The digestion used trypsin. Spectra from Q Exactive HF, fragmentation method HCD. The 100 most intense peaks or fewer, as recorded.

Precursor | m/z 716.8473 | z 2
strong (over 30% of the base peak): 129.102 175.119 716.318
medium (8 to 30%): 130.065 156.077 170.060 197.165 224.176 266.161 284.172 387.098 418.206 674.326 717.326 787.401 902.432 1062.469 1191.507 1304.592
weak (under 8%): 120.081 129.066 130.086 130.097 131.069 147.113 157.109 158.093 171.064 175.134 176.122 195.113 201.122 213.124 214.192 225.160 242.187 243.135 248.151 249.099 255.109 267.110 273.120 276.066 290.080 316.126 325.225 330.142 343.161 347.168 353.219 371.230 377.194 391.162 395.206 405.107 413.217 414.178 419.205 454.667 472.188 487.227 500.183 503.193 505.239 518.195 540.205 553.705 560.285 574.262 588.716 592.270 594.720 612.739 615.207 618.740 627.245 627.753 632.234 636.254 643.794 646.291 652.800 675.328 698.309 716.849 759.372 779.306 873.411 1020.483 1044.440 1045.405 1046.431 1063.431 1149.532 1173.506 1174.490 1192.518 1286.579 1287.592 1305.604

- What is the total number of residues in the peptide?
  A total of 11 residues.

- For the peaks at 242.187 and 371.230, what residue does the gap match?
  They sit 129.043 apart, and that matches glutamate (E) (residue mass 129.043).

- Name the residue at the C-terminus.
  That is lysine (K).

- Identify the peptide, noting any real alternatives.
  KIEC(cam)DINFEHK [99%]

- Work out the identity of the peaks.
  120.081 imm(F), 129.102 y1-H2O, 130.086 y1-NH3, 147.113 y1, 214.192 a2, 224.176 b2-H2O, 225.160 b2-NH3, 242.187 b2, 266.161 y2-H2O, 284.172 y2, 343.161 int DIN, 353.219 b3-H2O, 371.230 b3, 387.098 int EC(cam)D-H2O, 391.162 int NFE, 395.206 y3-H2O, 405.107 int EC(cam)D, 413.217 y3, 414.178 int FEH, 503.193 int C(cam)DIN, 518.195 int IEC(cam)D, 560.285 y4, 643.794 b10^2, 646.291 b5, 652.800 y10^2, 674.326 y5, 675.328 y5 isotope, 716.849 precursor^2, 759.372 b6, 787.401 y6, 873.411 b7, 902.432 y7, 1020.483 b8, 1062.469 y8, 1149.532 b9, 1173.506 y9-H2O, 1174.490 y9-NH3, 1191.507 y9, 1192.518 y9 isotope, 1286.579 b10, 1287.592 b10 isotope, 1304.592 y10, 1305.604 y10 isotope

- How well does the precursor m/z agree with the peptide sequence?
  -1.1 ppm, based on a calculated m/z of 716.8481.

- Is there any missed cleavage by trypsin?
  1 skipped, after K1.

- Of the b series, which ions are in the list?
  b2, b3, b5, b6, b7, b8, b9 and b10.